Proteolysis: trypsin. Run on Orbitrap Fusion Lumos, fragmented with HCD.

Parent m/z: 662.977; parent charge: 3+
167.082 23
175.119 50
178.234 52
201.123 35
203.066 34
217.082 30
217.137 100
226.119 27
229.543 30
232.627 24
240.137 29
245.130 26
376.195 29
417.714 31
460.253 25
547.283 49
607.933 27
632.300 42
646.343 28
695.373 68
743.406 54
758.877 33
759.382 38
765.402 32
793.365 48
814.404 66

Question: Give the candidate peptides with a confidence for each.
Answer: MLQALS(+79.97)PKQS(+79.97)PVSSPTR (prob. 0.99)

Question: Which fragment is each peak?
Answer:
ion	m/z
y1	175.119
a2	217.137
b2	245.130
y4	460.253
y5	547.283
y11 2+	632.300
y6	646.343
y7	743.406
b14-H3PO4 2+	758.877
b14-H3PO4 2+ isotope	759.382

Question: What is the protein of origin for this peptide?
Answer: Choline-phosphate cytidylyltransferase B (Pcyt1b, Q811Q9), residues 310 to 326.